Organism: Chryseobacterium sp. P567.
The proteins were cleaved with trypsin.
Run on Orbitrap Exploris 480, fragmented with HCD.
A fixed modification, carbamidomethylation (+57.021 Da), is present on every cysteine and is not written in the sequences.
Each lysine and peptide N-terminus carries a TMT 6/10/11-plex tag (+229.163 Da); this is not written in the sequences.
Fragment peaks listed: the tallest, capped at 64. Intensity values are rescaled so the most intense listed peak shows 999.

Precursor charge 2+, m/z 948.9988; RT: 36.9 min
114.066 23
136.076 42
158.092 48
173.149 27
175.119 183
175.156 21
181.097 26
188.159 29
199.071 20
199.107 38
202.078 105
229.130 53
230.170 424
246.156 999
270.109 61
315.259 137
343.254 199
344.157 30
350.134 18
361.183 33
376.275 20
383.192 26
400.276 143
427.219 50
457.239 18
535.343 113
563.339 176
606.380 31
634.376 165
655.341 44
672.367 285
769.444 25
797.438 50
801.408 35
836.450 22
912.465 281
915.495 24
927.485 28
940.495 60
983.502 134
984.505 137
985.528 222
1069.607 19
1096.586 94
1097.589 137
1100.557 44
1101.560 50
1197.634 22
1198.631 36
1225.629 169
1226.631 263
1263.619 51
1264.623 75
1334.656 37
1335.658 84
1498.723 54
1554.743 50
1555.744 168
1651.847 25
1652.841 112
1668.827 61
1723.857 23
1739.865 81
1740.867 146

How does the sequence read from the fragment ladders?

The uncharged mass of the precursor at m/z 948.9988 (2+) is 1895.983 Da.

y ladder, read from the C-terminal end, beginning with water plus a proton (19.018):
y1 175.119: +156.101 = R
y2 246.156: +71.037 = A
y3 361.183: +115.027 = D
y? 672.367: +311.184 = an unread stretch
y? 801.408: +129.041 = E
y? 985.528: +184.120 = a mass that would fit A + L/I
y? 1100.557: +115.029 = D
y? 1263.619: +163.062 = Y
y? 1334.656: +71.037 = A
y? 1554.743: +220.087 = a mass that would fit G + Y
End of the y ladder to MH+: 342.25 = L/I with the terminal +229.16

From a start of one proton (1.007), the b ions read from the N-terminal end:
b1 343.254: +342.247 = L/I with the terminal +229.16
b2 400.276: +57.022 = G
b3 563.339: +163.063 = Y
b4 634.376: +71.037 = A
b5 797.438: +163.062 = Y
b6 912.465: +115.027 = D
b7 983.502: +71.037 = A
b8 1096.586: +113.084 = L/I
b9 1225.629: +129.043 = E
b? 1651.847: +426.218 = an unread stretch
Step from the last b ion to MH+ less water: 227.13 = a mass that would fit A + R, or L/I + N, or Q + V

Sequence with mass gaps: LGYAYDALE[311.184 Da]DAR. Leu and Ile weigh the same, so both are written L.

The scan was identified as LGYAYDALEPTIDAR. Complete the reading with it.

311.184 Da is PTI, whose residues add up to 311.185.
Calculated mass 1895.983 Da; observed 1895.983 Da.

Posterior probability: 0.99
Peak labels: 246.156 (y(2)), 230.170 (whole tag), 672.367 (y(6)), 912.465 (b(6)), 985.528 (y(9)), 343.254 (b(1)), 175.119 (y(1)), 563.339 (b(3)), 1225.629 (b(9)), 634.376 (b(4)), 400.276 (b(2)), 315.259 (a(1)), 984.505 (b(7) 13C), 983.502 (b(7)), 535.343 (a(3)), 1096.586 (b(8)), 1264.623 (y(11) 13C), 229.130 (y(2)-NH3), 1263.619 (y(11)), 797.438 (b(5)), 1101.560 (y(10) 13C), 1554.743 (y(14)), 427.219 (internal PTID), 158.092 (y(1)-NH3), 1100.557 (y(10)), 655.341 (y(6)-NH3), 136.076 (immonium Y), 199.107 (internal PT), 1334.656 (y(12)), 801.408 (y(7)), 361.183 (y(3)), 606.380 (a(4)), 344.157 (y(3)-NH3), 181.097 (internal PT-H2O), 769.444 (a(5)), 1651.847 (b(13)), 1197.634 (a(9)), 350.134 (internal AYD), 457.239 (y(4)-NH3)